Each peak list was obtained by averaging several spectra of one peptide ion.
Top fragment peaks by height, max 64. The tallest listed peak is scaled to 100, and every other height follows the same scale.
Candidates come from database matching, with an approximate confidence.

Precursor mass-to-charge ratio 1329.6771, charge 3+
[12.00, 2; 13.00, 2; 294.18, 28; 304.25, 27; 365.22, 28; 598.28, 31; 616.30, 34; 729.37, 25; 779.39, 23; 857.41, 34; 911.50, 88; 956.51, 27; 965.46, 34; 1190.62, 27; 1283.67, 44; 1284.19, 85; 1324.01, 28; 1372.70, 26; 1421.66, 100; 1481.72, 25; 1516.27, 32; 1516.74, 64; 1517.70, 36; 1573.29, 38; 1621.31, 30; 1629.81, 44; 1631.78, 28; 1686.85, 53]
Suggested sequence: SAEQSLINLATDHLDLLLIHRPDPLMDADEVADAFK
Posterior probability: 90%
Mods: none | Theoretical neutral mass: 3986.0095 Da | Intensity explained: 59% | Cleavages seen: 9 of 35
Fragment ions: 294.18 y2; 365.22 y3; 598.28 b6-H2O; 616.30 b6; 729.37 b7; 779.39 y7; 956.51 b9; 965.46 y9; 1283.67 b23^2; 1284.19 b23^2 iso1; 1324.01 prec-NH3^3; 1372.70 y24^2; 1421.66 y13; 1516.27 y27^2; 1621.31 y29-NH3^2; 1629.81 y29^2

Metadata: The sample analysed here came from Escherichia coli. Acquired with HCD fragmentation.